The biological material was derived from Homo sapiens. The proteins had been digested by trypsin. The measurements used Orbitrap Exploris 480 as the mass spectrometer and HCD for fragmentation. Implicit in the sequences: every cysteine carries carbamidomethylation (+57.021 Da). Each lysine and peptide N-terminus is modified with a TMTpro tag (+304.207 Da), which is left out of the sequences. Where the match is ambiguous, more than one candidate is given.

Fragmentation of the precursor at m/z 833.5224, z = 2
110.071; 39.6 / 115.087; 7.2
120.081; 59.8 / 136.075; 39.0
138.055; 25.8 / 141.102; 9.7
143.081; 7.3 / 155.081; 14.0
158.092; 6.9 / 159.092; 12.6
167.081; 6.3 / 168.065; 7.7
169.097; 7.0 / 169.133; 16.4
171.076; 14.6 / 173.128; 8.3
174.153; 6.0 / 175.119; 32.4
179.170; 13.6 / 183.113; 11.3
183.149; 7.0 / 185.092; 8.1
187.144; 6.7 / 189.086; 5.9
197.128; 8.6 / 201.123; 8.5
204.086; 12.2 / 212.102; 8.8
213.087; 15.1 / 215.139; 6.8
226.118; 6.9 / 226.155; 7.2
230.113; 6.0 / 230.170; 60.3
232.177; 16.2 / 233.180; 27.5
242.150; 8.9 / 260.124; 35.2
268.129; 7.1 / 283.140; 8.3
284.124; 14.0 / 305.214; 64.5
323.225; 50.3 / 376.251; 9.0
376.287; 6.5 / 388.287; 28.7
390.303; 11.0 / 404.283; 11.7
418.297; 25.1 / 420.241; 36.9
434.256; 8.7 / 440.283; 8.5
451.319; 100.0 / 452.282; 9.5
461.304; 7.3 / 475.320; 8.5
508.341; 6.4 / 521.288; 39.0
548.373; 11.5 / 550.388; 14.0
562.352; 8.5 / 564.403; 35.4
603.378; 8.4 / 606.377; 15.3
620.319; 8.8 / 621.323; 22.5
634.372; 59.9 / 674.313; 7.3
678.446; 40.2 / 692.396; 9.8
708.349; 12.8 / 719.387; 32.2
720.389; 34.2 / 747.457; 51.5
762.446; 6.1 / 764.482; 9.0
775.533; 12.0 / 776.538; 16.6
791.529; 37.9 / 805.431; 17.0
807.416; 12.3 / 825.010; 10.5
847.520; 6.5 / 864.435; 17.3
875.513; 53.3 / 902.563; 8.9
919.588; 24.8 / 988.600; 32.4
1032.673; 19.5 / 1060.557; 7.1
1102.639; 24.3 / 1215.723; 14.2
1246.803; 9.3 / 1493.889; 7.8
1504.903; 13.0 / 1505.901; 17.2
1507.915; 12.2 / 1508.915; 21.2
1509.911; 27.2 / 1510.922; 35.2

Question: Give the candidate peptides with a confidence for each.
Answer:
* DTILQLNLK	very high, 99%

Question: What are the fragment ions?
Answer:
305.214 → whole tag
420.241 → b_1
451.319 → y_1
521.288 → b_2
564.403 → y_2
606.377 → a_3
634.372 → b_3
678.446 → y_3
747.457 → b_4
791.529 → y_4
825.010 → parent-17(2+)
847.520 → a_5
875.513 → b_5
902.563 → y_5-17
919.588 → y_5
988.600 → b_6
1032.673 → y_6
1102.639 → b_7
1215.723 → b_8
1246.803 → y_8

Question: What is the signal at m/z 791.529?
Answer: The ion at m/z 791.529 is y_4, corresponding to the last 4 residues (LNLK), charge 1+.

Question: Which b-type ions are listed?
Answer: b1, b2, b3, b4, b5, b6, b7 and b8.

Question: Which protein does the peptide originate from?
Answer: Guanine nucleotide-binding protein subunit alpha-11 (GNA11, P29992), residues 346 to 354; the same sequence is also encoded elsewhere (other genes: 1).

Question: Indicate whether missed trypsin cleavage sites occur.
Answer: The peptide contains none.